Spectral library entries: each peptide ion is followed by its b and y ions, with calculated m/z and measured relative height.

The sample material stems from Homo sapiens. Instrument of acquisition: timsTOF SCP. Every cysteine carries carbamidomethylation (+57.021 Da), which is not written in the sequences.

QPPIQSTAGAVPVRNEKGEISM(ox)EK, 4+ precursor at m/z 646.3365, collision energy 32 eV
• 423.1908 (64) [y3]
• 436.2554 (58) [b4]
• 510.2228 (59) [y4]
• 564.3140 (65) [b5]
• 718.3641 (6) [y12 2+]
• 766.8905 (84) [y13 2+]
• 809.3710 (67) [y7]
• 816.4247 (49) [y14 2+]
• 851.9432 (58) [y15 2+]
• 880.4523 (60) [b9]
• 880.4540 (30) [y16 2+]
• 915.9725 (100) [y17 2+]
• 937.4659 (47) [y8]
• 951.4894 (40) [b10]
• 966.4964 (98) [y18 2+]
• 1074.0417 (69) [y20 2+]

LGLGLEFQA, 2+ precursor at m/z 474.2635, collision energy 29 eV
• 284.1969 (12) [b3]
• 341.2183 (100) [b4]
• 365.1819 (57) [y3]
• 454.3024 (52) [b5]
• 583.3450 (68) [b6]
• 664.3301 (55) [y6]
• 730.4134 (61) [b7]
• 834.4356 (49) [y8]

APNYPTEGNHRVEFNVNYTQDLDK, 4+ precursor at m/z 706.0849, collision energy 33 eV
• 441.7138 (98) [y7 2+]
• 490.2508 (98) [y4]
• 618.3093 (73) [y5]
• 668.8233 (98) [b12 2+]
• 719.3570 (77) [y6]
• 743.3464 (73) [y12 2+]
• 806.8788 (40) [b14 2+]
• 863.9003 (100) [b15 2+]
• 882.4203 (48) [y7]
• 913.4344 (70) [b16 2+]
• 996.4821 (77) [y16 2+]
• 1095.5317 (45) [y9]

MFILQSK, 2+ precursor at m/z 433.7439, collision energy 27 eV
• 234.1448 (20) [y2]
• 279.1162 (17) [b2]
• 362.2034 (53) [y3]
• 392.2002 (7) [b3]
• 475.2875 (100) [y4]
• 588.3715 (39) [y5]
• 735.4399 (56) [y6]

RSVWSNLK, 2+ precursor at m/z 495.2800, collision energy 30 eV
• 244.1404 (46) [b2]
• 260.1969 (44) [y2]
• 343.2088 (34) [b3]
• 374.2398 (34) [y3]
• 461.2718 (31) [y4]
• 529.2881 (80) [b4]
• 616.3202 (31) [b5]
• 647.3511 (40) [y5]
• 730.3631 (100) [b6]
• 746.4196 (26) [y6]
• 833.4516 (23) [y7]
• 843.4471 (48) [b7]

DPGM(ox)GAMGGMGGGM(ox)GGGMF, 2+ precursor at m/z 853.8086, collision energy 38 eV
• 270.1085 (81) [b3]
• 297.1267 (96) [y2]
• 411.1697 (93) [y4]
• 417.1439 (94) [b4]
• 468.1911 (96) [y5]
• 545.2025 (44) [b6]
• 676.2429 (100) [b7]
• 729.2695 (25) [y8]
• 786.2910 (33) [y9]
• 790.2858 (43) [b9]
• 917.3314 (90) [y10]
• 921.3263 (45) [b10]
• 978.3478 (58) [b11]
• 1031.3744 (71) [y12]
• 1035.3693 (51) [b12]
• 1092.3907 (48) [b13]
• 1353.4690 (21) [b16]

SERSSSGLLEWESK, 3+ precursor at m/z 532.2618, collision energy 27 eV
• 234.1448 (37) [y2]
• 274.1272 (38) [b5 2+]
• 317.6432 (32) [b6 2+]
• 346.1539 (25) [b7 2+]
• 363.1874 (52) [y3]
• 402.6960 (69) [b8 2+]
• 459.2380 (52) [b9 2+]
• 460.2150 (19) [b4]
• 523.7593 (31) [b10 2+]
• 547.2471 (10) [b5]
• 549.2667 (89) [y4]
• 634.2791 (7) [b6]
• 678.3093 (76) [y5]
• 681.3203 (14) [b12 2+]
• 689.8517 (25) [y12 2+]
• 691.3005 (74) [b7]
• 791.3934 (50) [y6]
• 804.3846 (100) [b8]
• 904.4775 (23) [y7]
• 917.4687 (16) [b9]
• 1046.5112 (16) [b10]
• 1048.5310 (5) [y9]

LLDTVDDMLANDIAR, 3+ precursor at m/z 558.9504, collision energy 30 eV
• 342.2024 (43) [b3]
• 359.2401 (24) [y3]
• 474.2671 (43) [y4]
• 542.3184 (47) [b5]
• 588.3100 (49) [y5]
• 657.3454 (46) [b6]
• 659.3471 (100) [y6]
• 772.3723 (62) [b7]
• 772.4312 (44) [y7]
• 903.4128 (37) [b8]

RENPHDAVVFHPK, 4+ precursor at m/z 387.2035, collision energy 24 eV
• 244.1656 (46) [y2]
• 375.1699 (92) [b6 2+]
• 400.1939 (51) [b3]
• 410.6884 (100) [b7 2+]
• 460.2227 (45) [b8 2+]
• 528.2929 (27) [y4]
• 627.3613 (33) [y5]
• 820.3696 (65) [b7]
• 1018.5065 (28) [b9]